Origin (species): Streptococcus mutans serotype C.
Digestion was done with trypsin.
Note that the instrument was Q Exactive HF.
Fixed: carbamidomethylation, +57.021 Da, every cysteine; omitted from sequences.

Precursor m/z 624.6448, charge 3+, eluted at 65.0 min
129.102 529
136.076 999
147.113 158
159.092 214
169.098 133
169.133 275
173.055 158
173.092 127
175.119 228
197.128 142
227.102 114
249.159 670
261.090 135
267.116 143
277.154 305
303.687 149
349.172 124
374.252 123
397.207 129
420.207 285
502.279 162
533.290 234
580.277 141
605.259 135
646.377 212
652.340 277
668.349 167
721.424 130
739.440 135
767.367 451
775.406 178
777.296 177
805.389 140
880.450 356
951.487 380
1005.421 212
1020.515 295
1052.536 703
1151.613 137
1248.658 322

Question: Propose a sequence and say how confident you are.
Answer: IYMESPVTAIDYDAKR [99%]

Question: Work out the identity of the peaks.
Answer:
Imm-Y 136.076
y9 1052.536
a2 249.159
y6 767.367
y8 951.487
y7 880.450
y11 1248.658
b2 277.154
y5 652.340
internal-PV-CO 169.133
y1 175.119
y12++ 668.349
internal-PV 197.128
y10 1151.613
internal-ME 261.090
internal-TA 173.092
y3 374.252
Likely co-fragmented peptide: KLPAVETLGSTEIIASDK (3+, m/z 624.68): y1 147.113, y3 349.172, y4 420.207, y5 533.290, y6 646.377, b7 739.440, y10 1020.515